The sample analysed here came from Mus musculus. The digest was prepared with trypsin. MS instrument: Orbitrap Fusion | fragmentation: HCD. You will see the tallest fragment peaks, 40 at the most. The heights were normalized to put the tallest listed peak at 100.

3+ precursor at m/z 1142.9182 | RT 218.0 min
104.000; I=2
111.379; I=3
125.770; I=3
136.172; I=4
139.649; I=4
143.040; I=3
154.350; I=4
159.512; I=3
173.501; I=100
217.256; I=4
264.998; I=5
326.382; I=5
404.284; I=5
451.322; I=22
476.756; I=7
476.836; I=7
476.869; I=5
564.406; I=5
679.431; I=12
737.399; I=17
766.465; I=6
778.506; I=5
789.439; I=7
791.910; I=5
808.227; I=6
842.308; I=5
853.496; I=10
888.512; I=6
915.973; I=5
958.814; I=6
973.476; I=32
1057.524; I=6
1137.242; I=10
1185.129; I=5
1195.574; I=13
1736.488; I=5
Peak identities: 451.322 (y(1)), 564.406 (y(2)), 679.431 (y(3)), 766.465 (y(4)), 853.496 (y(5)), 737.399 (b(10)++), 915.973 (b(13)++), 973.476 (b(14)++), 1195.574 (b(18)++), 1057.524 (b(16)-H2O++), 1137.242 (parent-NH3+++)
Shortlist: {"(tmtpro)-SPQRPFPMIDENNDVSEEALSSDIK(tmtpro)": "90%"}
Monoisotopic mass: 3425.7270 Da | Mass error: +1.7 ppm | Explained intensity: 39% | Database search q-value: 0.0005